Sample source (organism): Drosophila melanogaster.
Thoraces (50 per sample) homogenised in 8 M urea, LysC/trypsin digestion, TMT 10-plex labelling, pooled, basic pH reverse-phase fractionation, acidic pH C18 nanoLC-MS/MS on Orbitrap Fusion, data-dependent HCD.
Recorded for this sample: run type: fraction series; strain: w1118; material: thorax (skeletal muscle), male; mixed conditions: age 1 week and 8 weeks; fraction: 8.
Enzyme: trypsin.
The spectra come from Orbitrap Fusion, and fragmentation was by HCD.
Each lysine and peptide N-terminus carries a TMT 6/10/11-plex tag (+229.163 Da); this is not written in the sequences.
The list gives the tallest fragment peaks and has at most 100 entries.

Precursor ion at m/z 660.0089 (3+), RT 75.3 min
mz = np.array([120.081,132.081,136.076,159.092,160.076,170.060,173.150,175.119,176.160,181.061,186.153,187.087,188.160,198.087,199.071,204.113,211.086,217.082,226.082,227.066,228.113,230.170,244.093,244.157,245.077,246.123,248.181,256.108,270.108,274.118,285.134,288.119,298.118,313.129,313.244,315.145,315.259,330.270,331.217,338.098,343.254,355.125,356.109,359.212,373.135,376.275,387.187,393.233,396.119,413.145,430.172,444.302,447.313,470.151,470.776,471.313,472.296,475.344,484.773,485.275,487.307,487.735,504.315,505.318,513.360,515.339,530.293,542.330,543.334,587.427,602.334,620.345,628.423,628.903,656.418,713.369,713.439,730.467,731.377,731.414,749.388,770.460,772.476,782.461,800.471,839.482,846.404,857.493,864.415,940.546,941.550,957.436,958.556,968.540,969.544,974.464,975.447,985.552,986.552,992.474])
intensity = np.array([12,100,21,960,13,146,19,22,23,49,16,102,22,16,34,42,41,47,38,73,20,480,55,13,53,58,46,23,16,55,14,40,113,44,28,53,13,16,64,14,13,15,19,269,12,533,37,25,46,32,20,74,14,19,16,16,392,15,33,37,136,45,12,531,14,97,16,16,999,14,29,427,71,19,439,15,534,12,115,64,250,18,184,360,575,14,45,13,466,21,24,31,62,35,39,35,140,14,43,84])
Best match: ELAIGSWQDEDEK
Probability correct: 99%
Not ruled out: none
Chemical formula: C81[13C]8H138N18[15N]2O30
Monoisotopic mass: 1977.0097 Da
Error: -2.4 ppm
Explained intensity: 84%
Cleavages seen: 12 of 12
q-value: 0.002
Source protein: LD33138p (Mtx2, Q9VW58)
Species: Drosophila melanogaster
Peaks accounted for:
imm W 159.092
internal DE-CO 217.082
internal DE-H2O 227.066
intact tag 230.170
internal QD 244.093
y2-H2O++ 244.157
internal DE 245.077
internal SW-CO 246.123
internal SW-H2O 256.108
internal SW 274.118
internal WQ 315.145
a1 331.217
internal QDE-H2O 355.125
b1 359.212
internal QDE 373.135
y1 376.275
internal WQD 430.172
a2 444.302
b2 472.296
y2-H2O 487.307
y6-H2O++ 487.735
y2 505.318
a3 515.339
b3 543.334
y3-H2O 602.334
y3 620.345
a4 628.423
b4 656.418
b5 713.439
y4-H2O 731.377
y4 749.388
a6 772.476
b6-H2O 782.461
b6 800.471
y5-H2O 846.404
y5 864.415
a7 958.556
b7-H2O 968.540
b7-H2O isotope 969.544
y6-H2O 974.464
y6-NH3 975.447
b7 986.552
y6 992.474